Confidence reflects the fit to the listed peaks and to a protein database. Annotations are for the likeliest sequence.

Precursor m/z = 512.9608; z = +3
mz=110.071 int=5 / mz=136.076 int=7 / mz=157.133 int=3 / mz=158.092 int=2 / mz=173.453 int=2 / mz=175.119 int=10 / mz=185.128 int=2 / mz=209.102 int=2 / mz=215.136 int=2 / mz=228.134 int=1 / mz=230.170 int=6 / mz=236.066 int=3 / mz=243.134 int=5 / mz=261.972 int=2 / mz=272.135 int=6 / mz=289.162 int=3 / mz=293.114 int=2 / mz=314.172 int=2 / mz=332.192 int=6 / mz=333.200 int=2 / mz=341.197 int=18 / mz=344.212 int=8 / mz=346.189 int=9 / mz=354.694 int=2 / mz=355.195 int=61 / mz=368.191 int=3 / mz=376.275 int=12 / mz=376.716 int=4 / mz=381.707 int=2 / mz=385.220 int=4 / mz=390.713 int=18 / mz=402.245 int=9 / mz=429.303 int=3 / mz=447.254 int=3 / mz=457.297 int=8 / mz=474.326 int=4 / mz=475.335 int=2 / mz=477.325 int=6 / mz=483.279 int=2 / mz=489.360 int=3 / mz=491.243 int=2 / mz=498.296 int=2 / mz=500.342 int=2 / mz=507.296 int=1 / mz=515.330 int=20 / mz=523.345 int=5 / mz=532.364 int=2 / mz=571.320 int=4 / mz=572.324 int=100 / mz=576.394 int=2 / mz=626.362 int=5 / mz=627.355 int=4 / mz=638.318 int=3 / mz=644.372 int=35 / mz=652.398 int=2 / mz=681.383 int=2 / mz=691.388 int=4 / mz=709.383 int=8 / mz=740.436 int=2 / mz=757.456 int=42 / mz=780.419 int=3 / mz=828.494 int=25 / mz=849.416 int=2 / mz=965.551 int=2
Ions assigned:
175.119  y1
289.162  y2
402.245  y3
515.330  y4
644.372  y5
757.456  y6
828.494  y7
965.551  y8
483.279  y8^2+
344.212  b1
457.297  b2
572.324  b3
709.383  b4
355.195  b4^2+
780.419  b5
390.713  b5^2+
447.254  b6^2+
158.092  y1-NH3
272.135  y2-NH3
385.220  y3-NH3
626.362  y5-H2O
740.436  y6-NH3
346.189  b4-H2O^2+
381.707  b5-H2O^2+
429.303  a2
681.383  a4
157.133  int AL-CO
185.128  int AL
209.102  int HA
228.134  int LN
243.134  int LE
314.172  int ALE
110.071  imm H
230.170  tag ion
Suggested sequence: (tmt)-NIDHALEILNR (very strong)
Modifications: a TMT 6/10/11-plex tag on the N-terminus
Elemental formula: C64[13C]4H114N19[15N]O20
Calculated monoisotopic mass: 1535.8623 Da
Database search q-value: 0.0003
Measured neutral mass: 1535.861 Da
Order not shown by the fragments: none

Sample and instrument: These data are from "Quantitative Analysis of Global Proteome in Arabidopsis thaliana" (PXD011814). Taxon: Arabidopsis thaliana. Sample conditions: material: seedling. Digested with trypsin. Mass spectrometer Q Exactive, fragmentation HCD.